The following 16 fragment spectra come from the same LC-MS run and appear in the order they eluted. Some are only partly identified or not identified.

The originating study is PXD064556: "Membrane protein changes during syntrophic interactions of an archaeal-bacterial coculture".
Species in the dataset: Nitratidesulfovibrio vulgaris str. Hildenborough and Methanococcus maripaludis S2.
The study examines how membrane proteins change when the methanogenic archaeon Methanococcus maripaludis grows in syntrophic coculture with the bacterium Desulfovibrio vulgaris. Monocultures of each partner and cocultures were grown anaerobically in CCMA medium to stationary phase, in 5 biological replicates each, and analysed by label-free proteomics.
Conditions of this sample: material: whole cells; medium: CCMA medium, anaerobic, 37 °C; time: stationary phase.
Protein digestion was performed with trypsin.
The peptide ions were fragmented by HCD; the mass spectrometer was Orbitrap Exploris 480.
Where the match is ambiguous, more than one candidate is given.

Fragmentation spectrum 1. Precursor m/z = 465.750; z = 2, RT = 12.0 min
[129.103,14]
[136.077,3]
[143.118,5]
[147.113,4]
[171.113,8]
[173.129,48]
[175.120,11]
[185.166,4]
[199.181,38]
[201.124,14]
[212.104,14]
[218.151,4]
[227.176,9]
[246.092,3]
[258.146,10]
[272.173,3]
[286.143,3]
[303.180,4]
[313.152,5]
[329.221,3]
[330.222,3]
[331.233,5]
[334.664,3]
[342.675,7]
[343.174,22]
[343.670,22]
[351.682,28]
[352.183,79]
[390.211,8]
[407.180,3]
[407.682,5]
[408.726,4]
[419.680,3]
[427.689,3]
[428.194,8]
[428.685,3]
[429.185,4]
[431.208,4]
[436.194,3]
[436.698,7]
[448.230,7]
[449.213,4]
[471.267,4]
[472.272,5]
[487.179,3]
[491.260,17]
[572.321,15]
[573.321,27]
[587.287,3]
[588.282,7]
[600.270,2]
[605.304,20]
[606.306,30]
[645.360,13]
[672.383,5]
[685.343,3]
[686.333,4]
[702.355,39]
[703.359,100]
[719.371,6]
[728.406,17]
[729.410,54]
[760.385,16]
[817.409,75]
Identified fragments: y1 = 147.113, y2 = 218.151, y3 = 331.233, y6 = 645.360, y7 = 760.385, y8 = 817.409, b2 = 171.113, b3 = 286.143, b6 = 600.270, y1-H2O = 129.103, y2-NH3 = 201.124, a2 = 143.118, a3 = 258.146
Proposed sequence: IGDANELAK 99%

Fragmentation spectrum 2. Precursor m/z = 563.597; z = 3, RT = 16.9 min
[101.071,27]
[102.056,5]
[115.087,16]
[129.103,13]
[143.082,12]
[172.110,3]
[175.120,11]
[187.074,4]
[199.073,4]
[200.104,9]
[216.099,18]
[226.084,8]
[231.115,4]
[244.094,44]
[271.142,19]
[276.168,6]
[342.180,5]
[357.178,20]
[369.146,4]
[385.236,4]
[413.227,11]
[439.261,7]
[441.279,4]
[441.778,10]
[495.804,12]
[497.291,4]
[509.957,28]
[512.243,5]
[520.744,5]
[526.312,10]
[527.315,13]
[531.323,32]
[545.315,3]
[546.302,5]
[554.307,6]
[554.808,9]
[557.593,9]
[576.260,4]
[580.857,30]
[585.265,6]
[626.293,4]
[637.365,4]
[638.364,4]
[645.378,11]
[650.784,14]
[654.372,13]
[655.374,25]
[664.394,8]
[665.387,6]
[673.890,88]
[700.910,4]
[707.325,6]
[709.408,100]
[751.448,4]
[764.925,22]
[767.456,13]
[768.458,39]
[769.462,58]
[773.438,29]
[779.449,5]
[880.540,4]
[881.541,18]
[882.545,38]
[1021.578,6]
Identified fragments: y1 = 175.120, y4 = 512.243, y5 = 626.293, y9^2 = 520.744, y10^2 = 585.265, y11^2 = 650.784, y12^2 = 707.325, y10-H2O^2 = 576.260, a1 = 101.071, p-H2O^3 = 557.593, immonium E = 102.056
Proposed sequence: QFIMENGDKNYSSR 90%
Looks chimeric with: NEILQIHTR/2 at m/z 562.32, with b2 = 244.094, y2 = 276.168, b3 = 357.178, y3 = 413.227, y4 = 526.312, y5 = 654.372, y6 = 767.456, y7 = 880.540

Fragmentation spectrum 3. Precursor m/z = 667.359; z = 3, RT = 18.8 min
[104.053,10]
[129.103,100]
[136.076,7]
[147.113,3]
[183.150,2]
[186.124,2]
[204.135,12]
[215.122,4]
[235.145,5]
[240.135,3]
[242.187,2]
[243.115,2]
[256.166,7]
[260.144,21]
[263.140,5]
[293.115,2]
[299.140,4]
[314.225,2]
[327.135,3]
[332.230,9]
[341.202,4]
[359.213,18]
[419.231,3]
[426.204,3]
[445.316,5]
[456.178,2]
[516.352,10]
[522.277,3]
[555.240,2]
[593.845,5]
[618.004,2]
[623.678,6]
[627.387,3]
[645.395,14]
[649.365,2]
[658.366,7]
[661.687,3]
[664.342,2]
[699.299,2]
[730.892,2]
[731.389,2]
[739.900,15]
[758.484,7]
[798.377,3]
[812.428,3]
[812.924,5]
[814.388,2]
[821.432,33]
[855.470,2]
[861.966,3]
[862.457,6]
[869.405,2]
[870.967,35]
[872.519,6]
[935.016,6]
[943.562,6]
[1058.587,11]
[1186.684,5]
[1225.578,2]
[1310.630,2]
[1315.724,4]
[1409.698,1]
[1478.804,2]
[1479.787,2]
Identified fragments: y1 = 147.113, y2 = 204.135, y3 = 332.230, y4 = 445.316, y5 = 516.352, y6 = 645.395, y7 = 758.484, y8 = 872.519, y9 = 943.562, y10 = 1058.587, y11 = 1186.684, y11^2 = 593.845, y12 = 1315.724, y12^2 = 658.366, y13 = 1478.804, y13^2 = 739.900, y14^2 = 821.432, y15^2 = 870.967, y16^2 = 935.016, y16^3 = 623.678, b2 = 260.144, b3 = 359.213, b4 = 522.277, b6 = 814.388, y1-H2O = 129.103, y2-H2O = 186.124, y6-H2O = 627.387, y12-H2O^2 = 649.365, y13-H2O^2 = 730.892, y13-NH3^2 = 731.389, y14-H2O^2 = 812.428, y14-NH3^2 = 812.924, y15-H2O^2 = 861.966, y15-NH3^2 = 862.457, b2-NH3 = 243.115, b3-H2O = 341.202, p-NH3^3 = 661.687, int VY-CO = 235.145, int LK = 242.187, int VY = 263.140, int YE = 293.115, int YY-CO = 299.140, int YY = 327.135, int VYY = 426.204, int YYE = 456.178, immonium M = 104.053, immonium Y = 136.076
Proposed sequence: MKVYYEKDANLEALKGK 99%

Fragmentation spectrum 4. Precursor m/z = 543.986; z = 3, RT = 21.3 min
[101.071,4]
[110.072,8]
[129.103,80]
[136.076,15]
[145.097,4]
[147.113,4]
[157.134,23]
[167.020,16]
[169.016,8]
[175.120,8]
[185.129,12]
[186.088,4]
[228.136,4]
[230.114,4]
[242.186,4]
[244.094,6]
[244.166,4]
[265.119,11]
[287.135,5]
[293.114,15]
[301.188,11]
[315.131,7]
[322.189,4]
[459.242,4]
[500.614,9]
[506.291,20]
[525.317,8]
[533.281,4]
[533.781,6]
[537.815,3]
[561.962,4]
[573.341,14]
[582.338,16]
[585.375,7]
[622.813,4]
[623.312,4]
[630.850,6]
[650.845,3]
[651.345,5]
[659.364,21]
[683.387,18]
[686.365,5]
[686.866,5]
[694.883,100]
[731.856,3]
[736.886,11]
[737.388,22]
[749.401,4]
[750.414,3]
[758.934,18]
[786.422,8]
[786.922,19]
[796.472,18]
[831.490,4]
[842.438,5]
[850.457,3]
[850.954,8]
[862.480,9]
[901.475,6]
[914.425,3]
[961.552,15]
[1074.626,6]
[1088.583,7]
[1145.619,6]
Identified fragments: y1 = 147.113, y2 = 244.166, y3 = 301.188, y6 = 749.401, y7 = 862.480, y8 = 961.552, y9 = 1074.626, y9^2 = 537.815, y10^2 = 573.341, y11^2 = 630.850, y12^2 = 659.364, y13^2 = 694.883, y14^2 = 758.934, y14^3 = 506.291, b2 = 242.186, y1-H2O = 129.103, y12-NH3^2 = 650.845, y13-NH3^2 = 686.365, y14-NH3^2 = 750.414, int AGD = 244.094, int AGDA = 315.131, immonium Y = 136.076, y12-NH3^2 iso1 = 651.345, y13-NH3^2 iso1 = 686.866
Proposed sequence: IKAGDAIVIRYEGPK 99%
Looks chimeric with: YELTGPPVGR/2 at m/z 544.79, with y1 = 175.120, b2 = 293.114, y5 = 525.317, y6 = 582.338, y7 = 683.387, y8 = 796.472

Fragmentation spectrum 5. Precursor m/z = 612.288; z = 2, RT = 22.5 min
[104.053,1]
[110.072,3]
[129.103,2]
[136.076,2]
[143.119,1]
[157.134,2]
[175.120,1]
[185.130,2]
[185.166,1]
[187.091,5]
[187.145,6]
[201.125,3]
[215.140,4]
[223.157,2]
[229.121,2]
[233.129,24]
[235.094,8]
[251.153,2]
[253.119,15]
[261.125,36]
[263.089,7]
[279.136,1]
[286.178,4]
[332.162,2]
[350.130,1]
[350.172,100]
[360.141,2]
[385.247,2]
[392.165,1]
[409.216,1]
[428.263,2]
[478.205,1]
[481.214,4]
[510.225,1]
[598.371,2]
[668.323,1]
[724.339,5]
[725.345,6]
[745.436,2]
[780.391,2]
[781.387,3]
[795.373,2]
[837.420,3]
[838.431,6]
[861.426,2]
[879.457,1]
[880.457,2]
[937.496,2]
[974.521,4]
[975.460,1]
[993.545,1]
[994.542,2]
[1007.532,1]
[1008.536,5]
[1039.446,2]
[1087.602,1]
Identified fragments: y4 = 510.225, y6 = 795.373, y8 = 1039.446, b2 = 185.130, y1-H2O = 129.103, a2 = 157.134, immonium M = 104.053
Proposed sequence: LADEWVDM[Oxidation]TK 90%
Looks chimeric with: TIAVIGYGSQGR/2 at m/z 611.34, with y1 = 175.120, b2 = 215.140, b3 = 286.178, b4 = 385.247, y7 = 724.339, y8 = 837.420, y10 = 1007.532

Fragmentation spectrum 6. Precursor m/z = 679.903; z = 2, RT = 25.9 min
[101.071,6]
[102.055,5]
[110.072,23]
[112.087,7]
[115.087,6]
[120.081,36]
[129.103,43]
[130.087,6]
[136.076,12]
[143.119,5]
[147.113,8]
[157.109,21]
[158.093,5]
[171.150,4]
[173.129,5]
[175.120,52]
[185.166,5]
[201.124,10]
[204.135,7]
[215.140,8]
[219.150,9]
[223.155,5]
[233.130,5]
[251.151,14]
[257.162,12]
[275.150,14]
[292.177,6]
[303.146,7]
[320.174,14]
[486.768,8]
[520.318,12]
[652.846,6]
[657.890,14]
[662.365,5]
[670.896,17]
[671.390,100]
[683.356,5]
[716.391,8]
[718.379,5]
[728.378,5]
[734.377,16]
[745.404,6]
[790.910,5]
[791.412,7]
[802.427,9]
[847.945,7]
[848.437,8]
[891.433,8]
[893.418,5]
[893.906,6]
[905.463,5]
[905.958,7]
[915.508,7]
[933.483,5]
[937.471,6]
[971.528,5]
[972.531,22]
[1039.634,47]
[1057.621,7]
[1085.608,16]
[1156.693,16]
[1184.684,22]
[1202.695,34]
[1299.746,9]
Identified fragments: y1 = 175.120, y11 = 1039.634, y11^2 = 520.318, y12 = 1202.695, b2 = 320.174, b7 = 745.404, b8 = 802.427, b9 = 915.508, b10 = 972.531, b10^2 = 486.768, b11 = 1085.608, b12 = 1184.684, y1-H2O = 157.109, y1-NH3 = 158.093, y2-NH3 = 257.162, b2-NH3 = 303.146, b7-NH3 = 728.378, a2 = 292.177, a11 = 1057.621, a12 = 1156.693, p-H2O^2 = 670.896, p-NH3^2 = 671.390, immonium R-NH3 = 112.087, immonium Y = 136.076
Proposed sequence: RYPGTGLGLGIVR 99%

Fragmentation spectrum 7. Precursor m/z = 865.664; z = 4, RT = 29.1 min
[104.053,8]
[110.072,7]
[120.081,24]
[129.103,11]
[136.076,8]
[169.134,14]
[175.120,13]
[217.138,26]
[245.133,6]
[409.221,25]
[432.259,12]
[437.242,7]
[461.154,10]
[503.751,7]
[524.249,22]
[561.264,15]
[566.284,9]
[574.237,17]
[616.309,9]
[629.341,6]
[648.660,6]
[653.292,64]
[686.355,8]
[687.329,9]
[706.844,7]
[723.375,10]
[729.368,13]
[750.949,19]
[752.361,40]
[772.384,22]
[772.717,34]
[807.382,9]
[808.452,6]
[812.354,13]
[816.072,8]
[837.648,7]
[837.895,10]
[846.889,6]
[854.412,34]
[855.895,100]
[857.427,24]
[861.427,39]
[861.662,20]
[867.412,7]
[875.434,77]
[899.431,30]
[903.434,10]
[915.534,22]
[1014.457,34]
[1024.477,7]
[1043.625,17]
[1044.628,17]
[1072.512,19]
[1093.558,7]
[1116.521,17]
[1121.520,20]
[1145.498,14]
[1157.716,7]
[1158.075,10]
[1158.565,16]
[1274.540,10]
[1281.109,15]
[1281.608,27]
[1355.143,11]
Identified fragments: y1 = 175.120, y3 = 409.221, y4 = 524.249, y5 = 653.292, y6 = 752.361, y7 = 899.431, y8 = 1014.457, y9 = 1145.498, y10 = 1274.540, y14^2 = 855.895, y17^2 = 1024.477, y27^3 = 1072.512, b2 = 245.133, b6 = 723.375, b9^2 = 503.751, b10 = 1121.520, b10^2 = 561.264, b12^2 = 706.844, b15^2 = 875.434, b16^3 = 616.309, b17^3 = 648.660, b18^3 = 686.355, b19^2 = 1093.558, b19^3 = 729.368, b20^2 = 1158.075, b20^3 = 772.384, b22^2 = 1281.109, b22^3 = 854.412, b23^3 = 903.434, y14-H2O^2 = 846.889, a2 = 217.138, int PPLE = 437.242, int PPLEE = 566.284, immonium M = 104.053, immonium H = 110.072, immonium F = 120.081, immonium Y = 136.076, b20^3 iso1 = 772.717, b22^2 iso1 = 1281.608
Proposed sequence: IMGHRQPGEDYKTVHPPLEEMDFVEDYAR 99%

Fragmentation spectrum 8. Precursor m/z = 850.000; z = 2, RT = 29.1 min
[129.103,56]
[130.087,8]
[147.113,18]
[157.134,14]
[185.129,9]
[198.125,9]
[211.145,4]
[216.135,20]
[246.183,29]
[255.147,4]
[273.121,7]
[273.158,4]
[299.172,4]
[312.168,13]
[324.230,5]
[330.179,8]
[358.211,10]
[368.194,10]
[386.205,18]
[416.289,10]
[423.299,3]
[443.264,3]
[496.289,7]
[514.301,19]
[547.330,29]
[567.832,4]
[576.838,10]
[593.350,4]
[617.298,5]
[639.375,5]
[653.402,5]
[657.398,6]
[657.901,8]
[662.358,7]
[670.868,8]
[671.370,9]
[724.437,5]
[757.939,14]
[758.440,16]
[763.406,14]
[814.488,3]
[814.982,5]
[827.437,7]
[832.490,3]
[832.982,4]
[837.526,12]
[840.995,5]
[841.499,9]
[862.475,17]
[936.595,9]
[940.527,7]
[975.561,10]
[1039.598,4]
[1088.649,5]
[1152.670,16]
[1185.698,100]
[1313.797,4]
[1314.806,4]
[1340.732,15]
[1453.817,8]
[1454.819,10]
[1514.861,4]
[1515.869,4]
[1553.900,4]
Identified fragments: y1 = 147.113, y2 = 246.183, y4 = 416.289, y5 = 547.330, y6 = 662.358, y7 = 763.406, y8 = 862.475, y9 = 975.561, y10 = 1088.649, y11 = 1185.698, y11^2 = 593.350, y12 = 1313.797, y12^2 = 657.398, y15 = 1514.861, y15^2 = 757.939, y16^2 = 814.488, b2 = 185.129, b4 = 299.172, b5 = 386.205, b6 = 514.301, b8 = 724.437, b9 = 837.526, b10 = 936.595, b12 = 1152.670, b12^2 = 576.838, b14 = 1340.732, b14^2 = 670.868, b15 = 1453.817, y1-H2O = 129.103, y1-NH3 = 130.087, b5-H2O = 368.194, b6-H2O = 496.289, b12-H2O^2 = 567.832, a2 = 157.134, a5 = 358.211, p-H2O^2 = 840.995, int SK-H2O = 198.125, int PL = 211.145, int SK = 216.135, int GSK-H2O = 255.147, int GSK = 273.158, int PLI = 324.230, int GGSK = 330.179, int PLIV = 423.299, int PLIVTD = 639.375, y12^2 iso1 = 657.901, b14^2 iso1 = 671.370, y15^2 iso1 = 758.440, p-H2O^2 iso1 = 841.499, y12 iso1 = 1314.806, b15 iso1 = 1454.819, y15 iso1 = 1515.869
Proposed sequence: ALGGSKPLIVTDMGIVK 99%

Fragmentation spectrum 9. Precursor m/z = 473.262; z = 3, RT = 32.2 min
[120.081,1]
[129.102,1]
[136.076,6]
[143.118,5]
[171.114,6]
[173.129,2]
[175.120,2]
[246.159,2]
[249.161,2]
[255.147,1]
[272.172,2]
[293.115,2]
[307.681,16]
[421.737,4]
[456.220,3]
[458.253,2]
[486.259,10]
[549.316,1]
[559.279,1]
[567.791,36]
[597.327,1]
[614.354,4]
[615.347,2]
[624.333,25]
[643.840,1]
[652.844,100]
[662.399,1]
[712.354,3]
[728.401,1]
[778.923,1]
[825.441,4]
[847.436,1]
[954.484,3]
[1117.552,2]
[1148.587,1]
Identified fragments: y1 = 175.120, y2 = 272.172, y3 = 458.253, y4 = 614.354, y4^2 = 307.681, y6^2 = 421.737, y7^2 = 486.259, y8^2 = 567.791, y9^2 = 624.333, y10^2 = 652.844, b2 = 171.114, y2-NH3 = 255.147, y4-NH3 = 597.327, y5-NH3 = 712.354, y6-NH3 = 825.441, y7-NH3 = 954.484, y8-NH3 = 1117.552, y8-NH3^2 = 559.279, y10-H2O^2 = 643.840, a2 = 143.118, int YE = 293.115, immonium Y = 136.076
Proposed sequence: LGLYELDRWPR 99%

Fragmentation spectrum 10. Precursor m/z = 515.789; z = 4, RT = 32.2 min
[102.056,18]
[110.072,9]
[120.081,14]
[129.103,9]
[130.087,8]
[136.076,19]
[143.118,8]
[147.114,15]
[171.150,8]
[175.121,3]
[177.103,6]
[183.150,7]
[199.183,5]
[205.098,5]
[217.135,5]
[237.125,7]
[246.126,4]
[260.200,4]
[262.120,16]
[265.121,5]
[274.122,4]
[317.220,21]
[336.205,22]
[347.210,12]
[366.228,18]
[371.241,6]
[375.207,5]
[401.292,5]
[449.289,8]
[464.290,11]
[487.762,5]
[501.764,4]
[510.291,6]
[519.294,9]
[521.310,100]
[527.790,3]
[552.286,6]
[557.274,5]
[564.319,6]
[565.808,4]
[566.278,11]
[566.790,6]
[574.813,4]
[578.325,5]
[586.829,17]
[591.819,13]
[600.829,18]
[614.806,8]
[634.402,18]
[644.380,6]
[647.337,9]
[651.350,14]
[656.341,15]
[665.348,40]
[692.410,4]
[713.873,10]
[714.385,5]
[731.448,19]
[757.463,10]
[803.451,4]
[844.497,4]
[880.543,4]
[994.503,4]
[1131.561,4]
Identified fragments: y1 = 147.114, y2 = 260.200, y3 = 317.220, y4 = 464.290, y5 = 521.310, y6 = 634.402, y7 = 731.448, y7^2 = 366.228, b3 = 336.205, b4 = 449.289, b5 = 564.319, b6 = 692.410, b9^2 = 519.294, b10^2 = 600.829, b11^2 = 665.348, b12^2 = 713.873, y1-H2O = 129.103, y1-NH3 = 130.087, b9-H2O^2 = 510.291, b10-H2O^2 = 591.819, b11-H2O^2 = 656.341, a2 = 171.150, int GF-CO = 177.103, int GF = 205.098, int TY-CO = 237.125, int GFG = 262.120, int TY = 265.121, int LGFG = 375.207, immonium E = 102.056, immonium H = 110.072, immonium F = 120.081, immonium Y = 136.076
Proposed sequence: VVHLDKPFTYEPLGFGIK 99%

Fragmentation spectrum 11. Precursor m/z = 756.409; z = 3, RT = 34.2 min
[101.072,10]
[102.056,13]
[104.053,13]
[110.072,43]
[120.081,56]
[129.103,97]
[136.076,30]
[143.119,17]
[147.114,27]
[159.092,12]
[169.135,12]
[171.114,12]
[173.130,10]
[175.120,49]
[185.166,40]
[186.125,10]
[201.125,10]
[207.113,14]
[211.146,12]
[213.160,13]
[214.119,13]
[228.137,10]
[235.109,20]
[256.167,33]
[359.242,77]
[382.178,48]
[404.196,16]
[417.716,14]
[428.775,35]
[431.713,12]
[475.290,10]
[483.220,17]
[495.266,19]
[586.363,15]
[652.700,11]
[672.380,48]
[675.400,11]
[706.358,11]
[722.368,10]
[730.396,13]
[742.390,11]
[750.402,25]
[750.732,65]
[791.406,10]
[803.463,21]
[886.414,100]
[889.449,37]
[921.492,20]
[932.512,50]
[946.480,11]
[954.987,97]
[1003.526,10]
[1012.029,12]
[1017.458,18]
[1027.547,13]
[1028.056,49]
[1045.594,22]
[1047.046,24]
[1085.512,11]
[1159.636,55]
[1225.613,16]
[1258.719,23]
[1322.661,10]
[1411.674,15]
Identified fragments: y1 = 175.120, y3 = 359.242, y7^2 = 428.775, y17^3 = 672.380, b7^2 = 431.713, b12 = 1411.674, b16^2 = 954.987, b18^2 = 1047.046, y16-NH3^2 = 921.492, b16-NH3^2 = 946.480, p-H2O^3 = 750.402, p-NH3^3 = 750.732, immonium E = 102.056, immonium H = 110.072, immonium Y = 136.076
Proposed sequence: HDRENPLLTGYDRILDIAR 60% / something else 40%

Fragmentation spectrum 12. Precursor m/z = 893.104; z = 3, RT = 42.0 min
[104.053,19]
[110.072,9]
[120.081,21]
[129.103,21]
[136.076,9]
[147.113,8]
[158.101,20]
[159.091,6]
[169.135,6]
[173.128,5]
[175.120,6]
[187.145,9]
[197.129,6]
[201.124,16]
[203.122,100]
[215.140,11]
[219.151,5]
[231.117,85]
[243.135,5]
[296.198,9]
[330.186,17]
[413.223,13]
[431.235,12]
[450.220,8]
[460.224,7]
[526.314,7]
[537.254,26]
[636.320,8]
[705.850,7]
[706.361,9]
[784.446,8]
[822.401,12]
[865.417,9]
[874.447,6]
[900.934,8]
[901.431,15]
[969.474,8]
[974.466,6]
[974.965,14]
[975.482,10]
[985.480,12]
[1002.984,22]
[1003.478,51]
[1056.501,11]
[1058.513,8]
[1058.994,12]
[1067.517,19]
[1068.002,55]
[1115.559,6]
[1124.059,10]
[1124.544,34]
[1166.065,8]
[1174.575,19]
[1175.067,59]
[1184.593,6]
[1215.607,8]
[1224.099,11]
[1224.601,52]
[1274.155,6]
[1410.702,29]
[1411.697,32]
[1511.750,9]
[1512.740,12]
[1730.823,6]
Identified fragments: y1 = 147.113, y4 = 450.220, y5 = 537.254, y6 = 636.320, y7 = 822.401, y8 = 969.474, y9 = 1056.501, y10 = 1184.593, y12 = 1410.702, y12^2 = 705.850, y13 = 1511.750, y15^2 = 865.417, y16^2 = 900.934, y17^2 = 974.466, y18^2 = 1002.984, y21^2 = 1174.575, y22^2 = 1224.099, b2 = 231.117, b3 = 330.186, b4 = 431.235, y1-H2O = 129.103, y19-NH3^2 = 1058.994, y21-NH3^2 = 1166.065, b4-H2O = 413.223, b5-H2O = 526.314, a2 = 203.122, int VT-CO = 173.128, int TL-CO = 187.145, int TL-H2O = 197.129, int VT = 201.124, int TL = 215.140, int LE = 243.135, int WVSS = 460.224, immonium M = 104.053, immonium F = 120.081, immonium W = 159.091, y16^2 iso1 = 901.431, y18^2 iso1 = 1003.478, y12 iso1 = 1411.697
Proposed sequence: MVVTLEGFASMTPEKSFWVSSSEK 99%

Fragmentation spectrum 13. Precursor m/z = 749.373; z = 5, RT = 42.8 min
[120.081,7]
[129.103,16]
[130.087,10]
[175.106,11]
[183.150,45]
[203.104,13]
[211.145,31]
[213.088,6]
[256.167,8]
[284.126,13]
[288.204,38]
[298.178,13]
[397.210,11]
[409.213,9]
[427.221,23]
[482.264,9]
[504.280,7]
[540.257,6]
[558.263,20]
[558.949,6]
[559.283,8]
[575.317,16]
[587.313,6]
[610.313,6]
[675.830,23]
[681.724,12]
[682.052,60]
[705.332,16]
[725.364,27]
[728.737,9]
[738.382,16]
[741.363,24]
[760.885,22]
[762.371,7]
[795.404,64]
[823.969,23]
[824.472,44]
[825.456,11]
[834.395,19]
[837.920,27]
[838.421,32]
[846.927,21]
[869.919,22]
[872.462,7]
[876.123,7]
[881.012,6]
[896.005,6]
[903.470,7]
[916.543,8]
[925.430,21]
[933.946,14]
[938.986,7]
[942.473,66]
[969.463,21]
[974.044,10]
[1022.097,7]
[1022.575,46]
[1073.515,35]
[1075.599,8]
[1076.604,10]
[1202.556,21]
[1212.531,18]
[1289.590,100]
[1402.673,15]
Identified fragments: y15^2 = 834.395, y16^2 = 869.919, y17^2 = 933.946, y18^2 = 969.463, b10^2 = 610.313, b11^2 = 675.830, b12^2 = 725.364, b13^2 = 760.885, b15^2 = 846.927, b16^2 = 903.470, b17^2 = 938.986, y1-H2O = 129.103, y1-NH3 = 130.087, y17-NH3^2 = 925.430, b15-H2O^2 = 837.920, b15-NH3^2 = 838.421, immonium F = 120.081
Proposed sequence: RAFRETLEDTMVAATLAQAGDYEGAKQILDESDK 90%

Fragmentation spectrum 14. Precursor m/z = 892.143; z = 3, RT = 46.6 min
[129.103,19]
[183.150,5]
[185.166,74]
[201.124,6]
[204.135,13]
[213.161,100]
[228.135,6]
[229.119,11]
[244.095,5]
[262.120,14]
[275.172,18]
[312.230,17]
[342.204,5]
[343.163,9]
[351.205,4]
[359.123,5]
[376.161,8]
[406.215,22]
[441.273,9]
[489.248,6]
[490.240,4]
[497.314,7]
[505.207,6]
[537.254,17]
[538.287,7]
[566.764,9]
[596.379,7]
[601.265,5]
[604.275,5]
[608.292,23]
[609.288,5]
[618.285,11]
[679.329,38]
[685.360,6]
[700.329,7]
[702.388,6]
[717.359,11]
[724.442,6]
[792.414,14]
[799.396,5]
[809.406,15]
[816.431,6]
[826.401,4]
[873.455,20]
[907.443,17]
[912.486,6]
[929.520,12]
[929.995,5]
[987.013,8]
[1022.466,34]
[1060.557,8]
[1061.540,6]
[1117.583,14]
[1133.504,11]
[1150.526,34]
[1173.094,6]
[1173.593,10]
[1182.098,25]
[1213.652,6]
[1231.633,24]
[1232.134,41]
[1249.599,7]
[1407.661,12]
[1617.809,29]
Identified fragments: y2 = 204.135, y3 = 275.172, y4 = 406.215, y5 = 537.254, y6 = 608.292, y7 = 679.329, y8 = 792.414, y9 = 907.443, y10 = 1022.466, y11 = 1150.526, y12 = 1249.599, y14 = 1407.661, y16 = 1617.809, y16^2 = 809.406, y17^2 = 873.455, y18^2 = 929.995, y19^2 = 987.013, y20^2 = 1060.557, y21^2 = 1117.583, y22^2 = 1182.098, y23^2 = 1231.633, b2 = 213.161, b3 = 312.230, b4 = 441.273, b6 = 702.388, b7 = 816.431, b8 = 929.520, y1-H2O = 129.103, y11-NH3 = 1133.504, y11-H2O^2 = 566.764, y22-H2O^2 = 1173.094, y22-NH3^2 = 1173.593, b5-NH3 = 538.287, b6-NH3 = 685.360, b7-NH3 = 799.396, b8-NH3 = 912.486, a2 = 185.166, int TV = 201.124, int NI = 228.135, int VE = 229.119, int EN = 244.095, int NF = 262.120, int LVE = 342.204, int VEN = 343.163, int QDD = 359.123, int NFN = 376.161, int NFNI = 489.248, int ENFN = 505.207, y23^2 iso1 = 1232.134
Proposed sequence: VLVENFNIKPIGTVQDDIAAMMAGK 99%

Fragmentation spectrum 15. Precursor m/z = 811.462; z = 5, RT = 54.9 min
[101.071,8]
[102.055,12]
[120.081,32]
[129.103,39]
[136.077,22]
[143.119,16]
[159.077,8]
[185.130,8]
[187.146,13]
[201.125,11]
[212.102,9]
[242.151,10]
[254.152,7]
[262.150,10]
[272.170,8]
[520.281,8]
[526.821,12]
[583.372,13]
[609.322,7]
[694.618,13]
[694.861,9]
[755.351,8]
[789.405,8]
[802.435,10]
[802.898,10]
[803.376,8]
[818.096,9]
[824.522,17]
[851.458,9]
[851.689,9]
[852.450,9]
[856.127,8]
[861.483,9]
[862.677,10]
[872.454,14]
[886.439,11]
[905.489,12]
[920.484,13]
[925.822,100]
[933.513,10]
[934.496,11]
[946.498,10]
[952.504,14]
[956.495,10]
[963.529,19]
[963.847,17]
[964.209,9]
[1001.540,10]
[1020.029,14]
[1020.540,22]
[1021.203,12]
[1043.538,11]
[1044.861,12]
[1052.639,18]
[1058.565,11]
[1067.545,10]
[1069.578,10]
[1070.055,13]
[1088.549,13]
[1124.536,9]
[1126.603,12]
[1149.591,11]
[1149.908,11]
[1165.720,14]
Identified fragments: y18^2 = 1020.029, y25^3 = 925.822, y26^3 = 963.529, b5 = 583.372, b8 = 824.522, b10 = 1052.639, b10^2 = 526.821, b11 = 1165.720, y9-H2O = 956.495, y16-NH3^2 = 886.439, int IGA = 242.151, immonium Q = 101.071, immonium E = 102.055
Proposed sequence: KVLEIGAIVEILPNLEALVHISQLDTNRVEQASDVAR 60% / something else 40%

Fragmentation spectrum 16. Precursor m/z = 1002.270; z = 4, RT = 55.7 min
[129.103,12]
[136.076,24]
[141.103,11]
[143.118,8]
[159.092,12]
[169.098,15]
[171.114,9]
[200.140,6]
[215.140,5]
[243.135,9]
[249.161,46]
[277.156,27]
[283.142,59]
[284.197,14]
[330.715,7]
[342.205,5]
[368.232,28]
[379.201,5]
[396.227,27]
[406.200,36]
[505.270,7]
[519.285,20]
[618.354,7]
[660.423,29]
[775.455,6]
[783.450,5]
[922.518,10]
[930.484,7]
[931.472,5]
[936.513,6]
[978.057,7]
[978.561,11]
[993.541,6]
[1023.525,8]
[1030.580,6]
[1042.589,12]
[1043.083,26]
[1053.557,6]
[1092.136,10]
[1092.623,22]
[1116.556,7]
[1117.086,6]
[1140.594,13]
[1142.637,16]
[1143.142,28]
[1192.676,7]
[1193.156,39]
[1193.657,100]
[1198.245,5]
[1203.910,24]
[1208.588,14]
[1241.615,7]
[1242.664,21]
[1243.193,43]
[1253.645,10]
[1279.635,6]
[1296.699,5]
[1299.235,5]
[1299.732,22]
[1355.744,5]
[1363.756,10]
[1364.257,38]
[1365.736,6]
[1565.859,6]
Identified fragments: y8 = 1030.580, y10^3 = 396.227, y17^2 = 936.513, y32^3 = 1208.588, y33^3 = 1241.615, b2 = 171.114, b3 = 284.197, y1-H2O = 129.103, y12-NH3 = 1355.744, a2 = 143.118, immonium Y = 136.076, immonium W = 159.092
Proposed sequence: AVIVYDTMWHSTEKMASAIAEGLESVGVPTRVMWLK 60% / something else 40%